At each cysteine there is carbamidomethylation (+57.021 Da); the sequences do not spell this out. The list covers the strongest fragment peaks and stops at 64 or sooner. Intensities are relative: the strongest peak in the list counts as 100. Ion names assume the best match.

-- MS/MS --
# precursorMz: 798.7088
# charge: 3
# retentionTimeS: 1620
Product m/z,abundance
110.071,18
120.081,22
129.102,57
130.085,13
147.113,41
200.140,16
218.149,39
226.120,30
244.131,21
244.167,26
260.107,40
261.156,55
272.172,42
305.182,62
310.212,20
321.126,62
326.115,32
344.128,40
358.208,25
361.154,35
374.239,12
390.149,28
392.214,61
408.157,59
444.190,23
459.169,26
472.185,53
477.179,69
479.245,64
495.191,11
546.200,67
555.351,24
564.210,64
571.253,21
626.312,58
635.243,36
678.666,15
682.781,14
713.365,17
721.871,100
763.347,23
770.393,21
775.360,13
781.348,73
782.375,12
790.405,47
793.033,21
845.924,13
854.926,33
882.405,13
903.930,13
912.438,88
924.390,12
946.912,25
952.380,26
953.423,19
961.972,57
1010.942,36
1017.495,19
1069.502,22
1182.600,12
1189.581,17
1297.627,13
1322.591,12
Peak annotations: {"y1 +K": 147.11, "y2 +N": 261.16, "y3 +L": 374.24, "y10": 1189.58, "y12++ +PR": 721.87, "y13++ +H": 790.41, "y14++ +E": 854.93, "y15++ +D": 912.44, "y16++ +V": 961.97, "b3 +(pyro)-QTM": 344.13, "b4 +Q": 472.19, "b5 +V": 571.25, "b8 +DEH": 952.38, "b15++": 882.41, "b16++ +E": 946.91, "b17++ +Q": 1010.94, "y1-H2O": 129.10, "y1-NH3": 130.09, "y2-NH3": 244.13, "y12-NH3++": 713.37, "y14-H2O++": 845.92, "y15-NH3++": 903.93, "y17-NH3++": 1017.50, "b3-H2O": 326.12, "a4": 444.19, "a8": 924.39, "precursor-NH3+++": 793.03, "int. TMQ": 361.15, "imm(H)": 110.07}
Call: (pyro)-QTMQVDEHPRPQTTMEQLNK
Confidence in the match: 0.99
Mods: cyclisation to pyroglutamate on the N-terminus
Chemical formula: C99H160N30O35S2
Calculated monoisotopic mass: 2393.1104 Da
Organism: Bos taurus
Neutral mass: 2393.105 Da
Order taken from the database: Q1-M3, P9-R10, P11-M15

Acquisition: Biological source: Bos taurus. The sample: strain: Holstein; material: rumen epithelium. Digestion was done with trypsin. MS instrument: Q Exactive HF | fragmentation: HCD.